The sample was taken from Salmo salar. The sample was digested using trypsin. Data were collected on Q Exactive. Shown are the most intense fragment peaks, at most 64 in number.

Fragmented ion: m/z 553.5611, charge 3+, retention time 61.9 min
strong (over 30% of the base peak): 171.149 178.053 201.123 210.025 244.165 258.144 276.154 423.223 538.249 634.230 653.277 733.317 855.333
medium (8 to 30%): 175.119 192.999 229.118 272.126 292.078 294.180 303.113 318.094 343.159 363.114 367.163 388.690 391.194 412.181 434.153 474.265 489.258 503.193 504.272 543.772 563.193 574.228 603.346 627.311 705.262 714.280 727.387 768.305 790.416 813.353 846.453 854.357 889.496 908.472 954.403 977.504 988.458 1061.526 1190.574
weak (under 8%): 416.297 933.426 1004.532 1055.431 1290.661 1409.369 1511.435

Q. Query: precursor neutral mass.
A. With 1.00728 as the proton mass, (m/z − 1.00728) × 3 = 1657.661 Da.

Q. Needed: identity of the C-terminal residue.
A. Lysine, i.e. K.

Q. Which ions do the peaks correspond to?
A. 258.14 is y2-H2O, 276.15 is y2, 292.08 is b2, 303.11 is internal C[+57.0215]AA, 318.09 is internal SDD, 343.16 is internal AAEA, 363.11 is b3, 423.22 is y3, 434.15 is b4, 538.25 is y4, 563.19 is b5, 634.23 is b6, 653.28 is y5, 705.26 is b7, 768.31 is y6, 855.33 is y7, 954.40 is y8

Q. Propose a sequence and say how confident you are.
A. {"MC[+57.0215]AAEAAVSDDN[+0.9840]FEK": 0.99}

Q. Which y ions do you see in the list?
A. y2, y3, y4, y5, y6, y7 and y8.

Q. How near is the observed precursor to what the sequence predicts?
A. The m/z should be 553.5606 in theory, so the error is +0.9 ppm.

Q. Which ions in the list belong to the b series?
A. b2, b3, b4, b5, b6 and b7.

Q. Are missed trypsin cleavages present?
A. Missed sites: 0.